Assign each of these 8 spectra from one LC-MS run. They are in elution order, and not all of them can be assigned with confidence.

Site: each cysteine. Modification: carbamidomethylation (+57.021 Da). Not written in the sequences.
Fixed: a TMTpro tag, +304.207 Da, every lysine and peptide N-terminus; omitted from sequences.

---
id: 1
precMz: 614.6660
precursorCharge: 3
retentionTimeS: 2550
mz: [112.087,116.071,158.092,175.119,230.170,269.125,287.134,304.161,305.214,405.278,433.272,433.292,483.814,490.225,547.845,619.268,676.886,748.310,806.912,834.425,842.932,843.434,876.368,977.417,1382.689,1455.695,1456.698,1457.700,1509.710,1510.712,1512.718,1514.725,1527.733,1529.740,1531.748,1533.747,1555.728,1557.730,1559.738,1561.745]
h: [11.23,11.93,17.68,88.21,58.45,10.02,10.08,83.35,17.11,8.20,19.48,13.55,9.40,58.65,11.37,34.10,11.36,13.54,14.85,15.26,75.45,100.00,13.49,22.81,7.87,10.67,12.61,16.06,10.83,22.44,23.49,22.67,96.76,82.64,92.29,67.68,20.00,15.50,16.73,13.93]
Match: QKTQEEGEER, secure, 99%
PTMs: only the fixed ones | Explained intensity: 35% | Protein match: Diablo IAP-binding mitochondrial protein (DIABLO, Q9NR28) | Order not fixed by the main ion series: G7-E8
Fragment annotation:
175.119 y1
304.161 y2
490.225 y4
619.268 y5
748.310 y6
876.368 y7
977.417 y8
433.272 b1
433.292 b2++
483.814 b3++
547.845 b4++
676.886 b6++
158.092 y1-NH3
287.134 y2-NH3
405.278 a1
112.087 immonium R-NH3
305.214 intact tag

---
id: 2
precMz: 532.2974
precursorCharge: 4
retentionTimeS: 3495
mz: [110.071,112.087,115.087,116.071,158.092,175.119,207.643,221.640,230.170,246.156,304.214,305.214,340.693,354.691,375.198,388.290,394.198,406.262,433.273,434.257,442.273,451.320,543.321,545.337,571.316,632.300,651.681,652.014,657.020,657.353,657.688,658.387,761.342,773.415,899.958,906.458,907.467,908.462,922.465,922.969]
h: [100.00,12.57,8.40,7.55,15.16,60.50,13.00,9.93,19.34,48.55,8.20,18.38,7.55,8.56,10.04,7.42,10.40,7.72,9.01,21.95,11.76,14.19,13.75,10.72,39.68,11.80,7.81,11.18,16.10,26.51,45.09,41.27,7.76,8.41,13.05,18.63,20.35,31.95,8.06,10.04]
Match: RTLEEKEQEEAR, probable, 90%
PTMs: only the fixed ones | Explained intensity: 25% | Protein match: Probable ATP-dependent RNA helicase DDX23 (DDX23, Q9BUQ8) | Order not fixed by the main ion series: R1-K6, Q8-E9
Fragment annotation:
175.119 y1
246.156 y2
375.198 y3
632.300 y5
761.342 y6
158.092 y1-NH3
545.337 b2-NH3
112.087 immonium R-NH3
305.214 intact tag

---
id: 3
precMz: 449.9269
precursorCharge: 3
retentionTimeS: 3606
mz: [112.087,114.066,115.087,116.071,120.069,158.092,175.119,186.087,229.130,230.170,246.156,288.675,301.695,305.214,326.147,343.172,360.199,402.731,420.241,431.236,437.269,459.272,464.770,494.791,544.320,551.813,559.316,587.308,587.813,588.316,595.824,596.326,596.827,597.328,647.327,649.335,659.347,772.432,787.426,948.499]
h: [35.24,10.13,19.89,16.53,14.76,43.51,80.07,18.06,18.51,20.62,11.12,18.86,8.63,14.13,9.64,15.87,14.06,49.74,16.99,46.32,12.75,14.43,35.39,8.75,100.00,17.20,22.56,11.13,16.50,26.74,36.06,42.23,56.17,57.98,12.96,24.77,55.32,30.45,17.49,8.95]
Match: DRIDIANAR, secure, 99%
PTMs: only the fixed ones | Explained intensity: 63% | Protein match: Synaptosomal-associated protein 23 (SNAP23, O00161) | Order not fixed by the main ion series: none
Fragment annotation:
175.119 y1
246.156 y2
360.199 y3
431.236 y4
544.320 y5
659.347 y6
772.432 y7
464.770 y8++
420.241 b1
288.675 b2++
402.731 b4++
459.272 b5++
494.791 b6++
551.813 b7++
158.092 y1-NH3
229.130 y2-NH3
343.172 y3-NH3
559.316 b2-NH3
787.426 b4-NH3
186.087 internal AN
112.087 immonium R-NH3
305.214 intact tag

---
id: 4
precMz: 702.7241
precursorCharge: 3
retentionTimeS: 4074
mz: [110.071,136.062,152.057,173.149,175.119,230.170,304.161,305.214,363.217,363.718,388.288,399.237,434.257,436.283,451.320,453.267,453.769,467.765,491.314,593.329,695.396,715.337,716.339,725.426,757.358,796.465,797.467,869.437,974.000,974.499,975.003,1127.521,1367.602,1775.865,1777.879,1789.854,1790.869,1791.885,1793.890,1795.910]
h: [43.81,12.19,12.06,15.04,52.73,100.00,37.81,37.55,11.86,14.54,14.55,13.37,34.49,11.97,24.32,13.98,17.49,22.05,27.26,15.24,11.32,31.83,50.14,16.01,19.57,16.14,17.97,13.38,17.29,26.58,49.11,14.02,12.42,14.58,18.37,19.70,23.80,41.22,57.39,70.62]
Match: ELKEECEEK, probable, 90%
PTMs: only the fixed ones | Explained intensity: 12% | Protein match: Rho-associated protein kinase 2 (ROCK2, O75116) | Order not fixed by the main ion series: L2-K3, C6-E8
Fragment annotation:
451.320 y1
869.437 y4
1127.521 y6
434.257 b1
305.214 intact tag

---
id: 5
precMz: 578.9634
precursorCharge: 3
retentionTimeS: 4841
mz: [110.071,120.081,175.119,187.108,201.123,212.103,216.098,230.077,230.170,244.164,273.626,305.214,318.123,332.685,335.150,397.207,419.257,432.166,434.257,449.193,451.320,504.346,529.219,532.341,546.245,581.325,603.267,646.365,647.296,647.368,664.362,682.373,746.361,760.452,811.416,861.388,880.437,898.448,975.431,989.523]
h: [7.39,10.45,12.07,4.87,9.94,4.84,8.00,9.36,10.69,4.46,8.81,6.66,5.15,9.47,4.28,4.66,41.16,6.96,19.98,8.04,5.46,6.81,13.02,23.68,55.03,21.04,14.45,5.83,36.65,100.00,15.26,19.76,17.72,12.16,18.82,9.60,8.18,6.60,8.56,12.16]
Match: NIDINDVTPNCR, secure, 99%
PTMs: only the fixed ones | Explained intensity: 68% | Protein match: 26S proteasome regulatory subunit 8 (PSMC5, P62195) | Order not fixed by the main ion series: none
Fragment annotation:
175.119 y1
335.150 y2
449.193 y3
546.245 y4
273.626 y4++
647.296 y5
746.361 y6
861.388 y7
975.431 y8
419.257 b1
532.341 b2
647.368 b3
760.452 b4
989.523 b6
318.123 y2-NH3
432.166 y3-NH3
529.219 y4-NH3
504.346 a2
201.123 internal VT
212.103 internal PN
230.077 internal ND
305.214 intact tag

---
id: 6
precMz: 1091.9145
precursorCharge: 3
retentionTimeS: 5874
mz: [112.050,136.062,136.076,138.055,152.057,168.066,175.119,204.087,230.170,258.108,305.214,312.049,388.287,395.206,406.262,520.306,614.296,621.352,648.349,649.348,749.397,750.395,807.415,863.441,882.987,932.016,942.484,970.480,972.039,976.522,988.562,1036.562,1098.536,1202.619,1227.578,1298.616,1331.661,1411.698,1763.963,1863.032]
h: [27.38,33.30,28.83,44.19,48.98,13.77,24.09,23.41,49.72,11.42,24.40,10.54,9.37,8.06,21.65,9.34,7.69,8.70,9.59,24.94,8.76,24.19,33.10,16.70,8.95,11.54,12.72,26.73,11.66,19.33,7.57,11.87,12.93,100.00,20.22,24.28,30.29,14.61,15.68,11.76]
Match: TNETGYQEAIVKEPEINTTLQMR, secure, 99%
PTMs: only the fixed ones | Explained intensity: 67% | Protein match: Calcium uptake protein 2, mitochondrial (MICU2, Q8IYU8) | Order not fixed by the main ion series: P14-E15, T19-M22
Fragment annotation:
175.119 y1
648.349 y5
749.397 y6
863.441 y7
976.522 y8
1202.619 y10
1331.661 y11
1763.963 y12
1863.032 y13
932.016 y13++
988.562 y14++
406.262 b1
520.306 b2
649.348 b3
750.395 b4
807.415 b5
970.480 b6
1098.536 b7
1227.578 b8
1298.616 b9
1411.698 b10
972.039 b12++
1036.562 b13++
621.352 a3
942.484 a6
258.108 internal QE
136.076 immonium Y
305.214 intact tag

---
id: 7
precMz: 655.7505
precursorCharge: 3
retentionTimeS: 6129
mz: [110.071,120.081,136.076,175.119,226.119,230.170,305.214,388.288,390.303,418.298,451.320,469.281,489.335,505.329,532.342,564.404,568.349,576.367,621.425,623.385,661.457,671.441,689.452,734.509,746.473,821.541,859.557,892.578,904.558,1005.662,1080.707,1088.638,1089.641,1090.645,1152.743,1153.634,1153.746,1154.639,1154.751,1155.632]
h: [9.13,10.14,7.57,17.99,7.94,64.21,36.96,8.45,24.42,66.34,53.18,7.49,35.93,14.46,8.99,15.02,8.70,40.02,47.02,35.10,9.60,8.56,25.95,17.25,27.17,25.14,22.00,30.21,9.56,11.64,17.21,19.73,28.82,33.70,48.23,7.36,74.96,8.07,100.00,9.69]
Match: LSPQTLTTIVKR, favoured, 70% or LNVSHNKLK, outside chance, 5%
The evidence is split between these peptides.
Fragment annotation for the leading candidate:
175.119 y1
418.298 b1
505.329 b2
689.452 y3-NH3
390.303 a1
305.214 intact tag

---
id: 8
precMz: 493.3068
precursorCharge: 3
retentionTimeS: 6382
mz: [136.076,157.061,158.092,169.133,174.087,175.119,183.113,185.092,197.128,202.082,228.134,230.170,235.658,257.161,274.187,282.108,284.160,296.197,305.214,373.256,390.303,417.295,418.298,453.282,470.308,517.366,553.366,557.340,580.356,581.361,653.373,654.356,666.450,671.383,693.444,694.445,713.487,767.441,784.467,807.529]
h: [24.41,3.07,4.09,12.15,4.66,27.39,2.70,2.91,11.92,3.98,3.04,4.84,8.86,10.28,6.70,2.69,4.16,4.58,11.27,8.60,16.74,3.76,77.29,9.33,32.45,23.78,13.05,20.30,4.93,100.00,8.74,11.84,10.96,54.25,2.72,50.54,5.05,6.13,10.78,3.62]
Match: LYLINSPVVR, secure, 99%
PTMs: only the fixed ones | Explained intensity: 91% | Protein match: Isoleucine--tRNA ligase, cytoplasmic (IARS1, P41252) | Order not fixed by the main ion series: none
Fragment annotation:
175.119 y1
274.187 y2
373.256 y3
470.308 y4
235.658 y4++
557.340 y5
671.383 y6
784.467 y7
418.298 b1
581.361 b2
694.445 b3
807.529 b4
158.092 y1-NH3
257.161 y2-NH3
453.282 y4-NH3
653.373 y6-H2O
654.356 y6-NH3
767.441 y7-NH3
390.303 a1
553.366 a2
666.450 a3
169.133 internal PV-CO
174.087 internal NS-CO
185.092 internal SP
197.128 internal PV
202.082 internal NS
228.134 internal IN
284.160 internal SPV
296.197 internal PVV
136.076 immonium Y
305.214 intact tag

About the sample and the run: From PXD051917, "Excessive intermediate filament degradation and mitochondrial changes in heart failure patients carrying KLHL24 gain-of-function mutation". Organism of origin: Homo sapiens. Peptides were generated by digestion with trypsin. Precursors were fragmented using HCD; instrument: Orbitrap Exploris 480.